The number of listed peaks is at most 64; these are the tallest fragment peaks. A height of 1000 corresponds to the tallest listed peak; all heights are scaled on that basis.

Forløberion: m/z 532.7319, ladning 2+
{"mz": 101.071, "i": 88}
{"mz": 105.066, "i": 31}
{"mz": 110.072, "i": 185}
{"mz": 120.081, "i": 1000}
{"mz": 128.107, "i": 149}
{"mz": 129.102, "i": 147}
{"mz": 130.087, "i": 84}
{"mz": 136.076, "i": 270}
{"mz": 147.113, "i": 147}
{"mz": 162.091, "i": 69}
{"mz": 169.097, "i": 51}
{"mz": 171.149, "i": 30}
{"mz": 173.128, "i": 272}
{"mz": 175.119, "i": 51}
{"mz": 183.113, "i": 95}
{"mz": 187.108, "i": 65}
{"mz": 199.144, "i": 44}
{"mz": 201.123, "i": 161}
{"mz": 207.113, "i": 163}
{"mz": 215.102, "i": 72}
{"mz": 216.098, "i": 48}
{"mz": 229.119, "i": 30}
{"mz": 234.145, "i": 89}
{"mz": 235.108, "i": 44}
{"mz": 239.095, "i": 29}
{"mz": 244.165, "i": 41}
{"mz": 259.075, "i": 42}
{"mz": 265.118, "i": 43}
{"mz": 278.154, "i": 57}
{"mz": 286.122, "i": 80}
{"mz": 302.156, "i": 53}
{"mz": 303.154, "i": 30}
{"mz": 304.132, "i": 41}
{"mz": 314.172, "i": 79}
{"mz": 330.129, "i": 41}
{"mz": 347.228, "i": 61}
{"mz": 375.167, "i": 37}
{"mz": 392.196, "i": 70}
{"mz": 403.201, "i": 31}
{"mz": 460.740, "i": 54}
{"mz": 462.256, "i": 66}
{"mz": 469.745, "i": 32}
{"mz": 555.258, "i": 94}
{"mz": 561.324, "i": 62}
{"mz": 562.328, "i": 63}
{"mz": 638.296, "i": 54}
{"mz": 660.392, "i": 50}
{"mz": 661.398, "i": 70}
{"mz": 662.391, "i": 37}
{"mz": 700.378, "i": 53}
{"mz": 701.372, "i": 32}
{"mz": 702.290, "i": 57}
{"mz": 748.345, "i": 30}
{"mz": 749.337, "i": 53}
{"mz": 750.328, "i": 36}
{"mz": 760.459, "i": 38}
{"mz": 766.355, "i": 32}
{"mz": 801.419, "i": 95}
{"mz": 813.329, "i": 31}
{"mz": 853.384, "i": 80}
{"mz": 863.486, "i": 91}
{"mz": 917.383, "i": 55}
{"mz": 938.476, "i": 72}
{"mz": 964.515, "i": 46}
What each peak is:
mz,ion
147.113,y(1)
278.154,y(2)
392.196,y(3)
555.258,y(4)
702.290,y(5)
917.383,y(7)
235.108,b(2)
129.102,y(1)-H2O
130.087,y(1)-NH3
375.167,y(3)-NH3
638.296,y(5)-CH4SO
766.355,y(6)-CH4SO
813.329,y(6)-NH3
853.384,y(7)-CH4SO
207.113,a(2)
101.071,imm. Q
120.081,imm. F
136.076,imm. Y
Candidate: FSQM[Oxidation]YNMK
P(correct): 99%
PTMs: oxidation on M4 | Theoretical neutral mass: 1063.4467 Da | Cleavages seen: 7 of 7 | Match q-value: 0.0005 | Protein: Zinc finger protein ZIPIC (ZIPIC, Q9VAB8) | Protein's organism: Drosophila melanogaster | Neutral mass: 1063.449 Da | Order not fixed by the main ion series: none

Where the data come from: The analysed material came from Drosophila melanogaster. The peptides result from digestion with trypsin. MS/MS on Q Exactive, fragmentation by HCD.